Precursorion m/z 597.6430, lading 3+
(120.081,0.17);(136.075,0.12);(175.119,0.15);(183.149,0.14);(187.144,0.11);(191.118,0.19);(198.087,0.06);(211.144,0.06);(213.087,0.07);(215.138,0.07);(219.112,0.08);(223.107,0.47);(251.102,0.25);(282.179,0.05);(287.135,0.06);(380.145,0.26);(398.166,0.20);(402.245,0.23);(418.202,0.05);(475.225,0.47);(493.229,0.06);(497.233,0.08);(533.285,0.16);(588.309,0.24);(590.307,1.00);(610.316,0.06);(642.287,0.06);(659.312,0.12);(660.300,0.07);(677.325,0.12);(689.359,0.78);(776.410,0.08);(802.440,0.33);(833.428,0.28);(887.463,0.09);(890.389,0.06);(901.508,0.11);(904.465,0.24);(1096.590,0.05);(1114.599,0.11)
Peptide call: AFGSNSLPIAGSVGMGVAR
How sure: confident
Mods: none
Molecular formula: C77H127N23O24S
Monoisotopic mass: 1789.9145 Da
Precursor mass error: -4.1 ppm
Backbone bonds with an ion: 9 of 18
Taxon: Homo sapiens
Fragment assignments: 175.119 (y1); 402.245 (y4); 533.285 (y5); 590.307 (y6); 776.410 (y8); 833.428 (y9); 904.465 (y10); 1114.599 (y12); 219.112 (b2); 677.325 (b7); 887.463 (b9); 1096.590 (y12-H2O); 659.312 (b7-H2O); 660.300 (b7-NH3); 191.118 (a2); 183.149 (internal LP-CO); 211.144 (internal LP); 282.179 (internal PIA); 120.081 (imm. F)

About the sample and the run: The sample material stems from Homo sapiens. The technique used to fragment the peptides was HCD.